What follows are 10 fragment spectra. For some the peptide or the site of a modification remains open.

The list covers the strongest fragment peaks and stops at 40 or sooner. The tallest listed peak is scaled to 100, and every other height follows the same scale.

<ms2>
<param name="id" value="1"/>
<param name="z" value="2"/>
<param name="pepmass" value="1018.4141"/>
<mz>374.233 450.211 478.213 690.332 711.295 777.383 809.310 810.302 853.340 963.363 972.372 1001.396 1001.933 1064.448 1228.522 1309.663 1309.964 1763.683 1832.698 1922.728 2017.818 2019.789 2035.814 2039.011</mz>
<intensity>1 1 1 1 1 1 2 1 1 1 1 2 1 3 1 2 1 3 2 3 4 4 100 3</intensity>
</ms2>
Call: LC[Carbamidomethyl]GFC[Carbamidomethyl]GNYDGDSSNDNLK - 0.90
Explained peaks: 2035.814 -> prec, 1064.448 -> y10, 1922.728 -> y17, 809.310 -> b7, 777.383 -> y7, 478.213 -> b4, 853.340 -> y15 2+, 690.332 -> y6, 972.372 -> b8, 374.233 -> y3

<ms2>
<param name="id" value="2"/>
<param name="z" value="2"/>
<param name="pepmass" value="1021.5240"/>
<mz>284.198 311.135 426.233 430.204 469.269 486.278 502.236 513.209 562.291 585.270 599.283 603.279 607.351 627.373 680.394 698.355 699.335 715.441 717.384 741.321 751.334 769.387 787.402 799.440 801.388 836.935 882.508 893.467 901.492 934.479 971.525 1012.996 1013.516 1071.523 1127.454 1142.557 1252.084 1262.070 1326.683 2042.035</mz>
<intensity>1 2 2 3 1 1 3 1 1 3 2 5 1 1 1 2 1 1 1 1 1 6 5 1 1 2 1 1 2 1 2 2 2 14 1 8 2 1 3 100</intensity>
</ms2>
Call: C[Carbamidomethyl]LVETLALAPHEEYIQR - 0.90
Explained peaks: 2042.035 -> prec, 1071.523 -> y8, 1142.557 -> y9, 769.387 -> b7-H2O, 603.279 -> b5, 787.402 -> b7, 585.270 -> b5-H2O, 502.236 -> b4, 1326.683 -> y11, 698.355 -> b6-H2O, 971.525 -> b9, 1012.996 -> prec-NH3 2+, 934.479 -> b16 2+, 562.291 -> y4-NH3

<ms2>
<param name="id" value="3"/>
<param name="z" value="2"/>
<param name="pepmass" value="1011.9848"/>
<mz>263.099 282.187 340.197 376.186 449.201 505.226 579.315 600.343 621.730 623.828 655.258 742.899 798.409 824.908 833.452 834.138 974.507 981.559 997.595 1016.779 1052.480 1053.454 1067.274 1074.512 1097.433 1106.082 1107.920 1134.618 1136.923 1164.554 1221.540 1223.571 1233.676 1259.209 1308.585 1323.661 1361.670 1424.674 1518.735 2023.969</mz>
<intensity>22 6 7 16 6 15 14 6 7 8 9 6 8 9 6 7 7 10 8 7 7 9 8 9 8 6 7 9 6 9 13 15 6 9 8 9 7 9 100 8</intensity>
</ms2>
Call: DFLEPLSGLYSC[Carbamidomethyl]MLSYK - 0.90
Explained peaks: 1518.735 -> y13, 263.099 -> b2, 376.186 -> b3, 505.226 -> b4, 1221.540 -> y10, 1164.554 -> y9, 1308.585 -> y11

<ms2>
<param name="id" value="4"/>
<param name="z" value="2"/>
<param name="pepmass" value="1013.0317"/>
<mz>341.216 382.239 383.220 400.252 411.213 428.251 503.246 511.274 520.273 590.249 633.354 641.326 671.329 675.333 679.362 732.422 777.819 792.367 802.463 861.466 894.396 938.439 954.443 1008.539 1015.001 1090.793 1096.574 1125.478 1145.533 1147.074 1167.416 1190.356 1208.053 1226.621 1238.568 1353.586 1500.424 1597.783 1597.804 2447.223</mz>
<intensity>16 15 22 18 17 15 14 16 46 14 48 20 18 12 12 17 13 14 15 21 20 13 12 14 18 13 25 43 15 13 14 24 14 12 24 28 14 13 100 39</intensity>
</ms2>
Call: LNLSPYLESFEVISAGASK - 0.90
Explained peaks: 1597.804 -> y15, 633.354 -> y7, 520.273 -> y6, 861.466 -> y9, 400.252 -> a4, 671.329 -> b6-NH3, 732.422 -> y8, 341.216 -> b3, 428.251 -> b4, 1008.539 -> y10, 503.246 -> y6-NH3

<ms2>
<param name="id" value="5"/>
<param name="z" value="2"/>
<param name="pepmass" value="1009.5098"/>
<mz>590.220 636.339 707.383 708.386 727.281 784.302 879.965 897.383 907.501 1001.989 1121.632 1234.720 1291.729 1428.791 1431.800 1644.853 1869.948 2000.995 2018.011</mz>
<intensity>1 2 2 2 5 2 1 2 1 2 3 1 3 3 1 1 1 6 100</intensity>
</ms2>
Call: C[Carbamidomethyl]VNSEHGLLTTVAYQLGR - 0.99
Explained peaks: 2018.011 -> prec, 727.281 -> b6, 1121.632 -> y10, 1291.729 -> y12, 1428.791 -> y13, 784.302 -> b7, 707.383 -> y6, 636.339 -> y5, 897.383 -> b8, 907.501 -> y8, 590.220 -> b5, 1644.853 -> y15, 1234.720 -> y11, 879.965 -> y16 2+

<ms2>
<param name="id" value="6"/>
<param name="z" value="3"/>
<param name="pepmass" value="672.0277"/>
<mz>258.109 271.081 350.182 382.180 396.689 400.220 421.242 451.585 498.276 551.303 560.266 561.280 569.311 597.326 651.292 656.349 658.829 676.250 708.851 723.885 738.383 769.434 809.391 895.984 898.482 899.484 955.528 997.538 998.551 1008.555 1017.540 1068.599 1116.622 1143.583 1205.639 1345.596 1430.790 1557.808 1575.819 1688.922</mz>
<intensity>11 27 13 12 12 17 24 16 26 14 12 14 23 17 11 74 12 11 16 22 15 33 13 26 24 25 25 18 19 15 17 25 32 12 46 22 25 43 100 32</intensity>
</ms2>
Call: [Gln->pyro-Glu]-QLTLEQLHAVEISAVHSR - 0.99
Explained peaks: 1575.819 -> y14, 656.349 -> y6, 1205.639 -> y11, 1557.808 -> y14-H2O, 769.434 -> y7, 1688.922 -> y15, 1116.622 -> b10, 498.276 -> y4, 899.484 -> y8 M+1, 1068.599 -> y10, 421.242 -> b4-H2O, 898.482 -> y8, 569.311 -> y5, 723.885 -> y13 2+, 997.538 -> y9, 597.326 -> y16 3+, 1017.540 -> b9, 551.303 -> y5-H2O, 382.180 -> y3-NH3, 258.109 -> EQ internal

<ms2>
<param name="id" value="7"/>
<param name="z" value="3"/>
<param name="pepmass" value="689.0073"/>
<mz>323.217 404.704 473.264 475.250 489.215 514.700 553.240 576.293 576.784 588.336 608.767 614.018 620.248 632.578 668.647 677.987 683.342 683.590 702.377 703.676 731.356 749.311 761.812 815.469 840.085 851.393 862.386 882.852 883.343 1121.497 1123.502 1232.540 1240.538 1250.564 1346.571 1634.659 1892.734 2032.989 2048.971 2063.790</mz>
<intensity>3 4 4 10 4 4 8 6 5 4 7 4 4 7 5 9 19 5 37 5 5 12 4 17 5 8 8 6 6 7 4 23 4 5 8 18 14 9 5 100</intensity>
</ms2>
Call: QAQDHWLDQQLNIAEQK - 0.90
Explained peaks: 702.377 -> y6, 1232.540 -> b10-H2O, 683.342 -> prec-NH3 3+, 815.469 -> y7, 749.311 -> b6-NH3, 475.250 -> y4, 862.386 -> b7-NH3, 553.240 -> b9-NH3 2+, 1250.564 -> b10, 588.336 -> y5, 489.215 -> b8-NH3 2+

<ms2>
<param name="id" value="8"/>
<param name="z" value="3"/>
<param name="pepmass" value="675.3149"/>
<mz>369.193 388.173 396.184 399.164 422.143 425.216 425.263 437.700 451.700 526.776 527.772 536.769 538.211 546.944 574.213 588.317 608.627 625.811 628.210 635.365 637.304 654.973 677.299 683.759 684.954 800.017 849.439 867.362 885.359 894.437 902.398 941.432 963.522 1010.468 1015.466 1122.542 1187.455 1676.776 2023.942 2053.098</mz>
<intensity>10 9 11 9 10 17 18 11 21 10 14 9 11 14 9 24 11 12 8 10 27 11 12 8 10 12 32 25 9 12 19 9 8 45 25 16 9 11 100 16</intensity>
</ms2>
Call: NSKQSDNQIC[Carbamidomethyl]FNYHIR - 0.90
Explained peaks: 2023.942 -> prec, 849.439 -> y6, 637.304 -> y15 3+, 1015.466 -> b9, 588.317 -> y4, 451.700 -> b8 2+, 902.398 -> b8, 425.263 -> y3, 425.216 -> y6 2+, 1122.542 -> y8, 625.811 -> y9 2+, 1676.776 -> y13-H2O, 885.359 -> b8-NH3

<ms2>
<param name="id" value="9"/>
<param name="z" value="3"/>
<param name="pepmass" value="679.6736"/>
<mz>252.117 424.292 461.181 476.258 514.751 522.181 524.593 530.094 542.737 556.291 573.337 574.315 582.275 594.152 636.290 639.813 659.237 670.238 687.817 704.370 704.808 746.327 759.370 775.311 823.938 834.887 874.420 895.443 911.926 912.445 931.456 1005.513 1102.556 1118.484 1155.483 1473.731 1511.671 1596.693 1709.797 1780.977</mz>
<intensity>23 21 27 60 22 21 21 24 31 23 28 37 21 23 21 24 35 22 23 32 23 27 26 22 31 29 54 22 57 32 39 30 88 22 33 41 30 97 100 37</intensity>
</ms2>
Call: TILLSTHHMDEADLLGDR - 0.75; alternatively TIILSTHHMDEADILGDR - 0.10
The I/L forms fit the peaks equally well.
Explained peaks under the best match: 1709.797 -> y15, 573.337 -> y5, 639.813 -> b11 2+, 636.290 -> y11 2+

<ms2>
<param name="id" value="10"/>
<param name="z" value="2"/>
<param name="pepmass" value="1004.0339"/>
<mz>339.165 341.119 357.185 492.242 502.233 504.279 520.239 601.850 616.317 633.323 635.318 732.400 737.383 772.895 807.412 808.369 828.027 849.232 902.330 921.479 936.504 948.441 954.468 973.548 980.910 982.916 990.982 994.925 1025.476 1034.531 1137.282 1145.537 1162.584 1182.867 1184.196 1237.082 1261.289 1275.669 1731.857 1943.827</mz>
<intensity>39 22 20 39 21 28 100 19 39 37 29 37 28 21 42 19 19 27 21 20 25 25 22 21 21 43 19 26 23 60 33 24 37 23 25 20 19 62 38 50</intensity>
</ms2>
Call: EVQYIVLQNIATMSIER - 0.99
Explained peaks: 520.239 -> b4, 1275.669 -> y11, 1034.531 -> y9, 807.412 -> y7, 339.165 -> b3-H2O, 492.242 -> a4, 732.400 -> b6, 633.323 -> b5, 1162.584 -> y10, 635.318 -> y5, 504.279 -> y4, 502.233 -> b4-H2O, 973.548 -> b8

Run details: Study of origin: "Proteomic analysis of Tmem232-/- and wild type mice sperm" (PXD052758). The sample derives from Mus musculus. Sperm lysed in 8 M urea with protease inhibitors, sonicated, BCA-quantified, trypsin-digested, TMT-labelled; UPLC coupled to timsTOF Pro; MaxQuant search against UniProt mouse. Cleavage enzyme: trypsin. Spectrometer: timsTOF Pro. Fragments with a clear isotope pattern were recalculated as singly charged ions.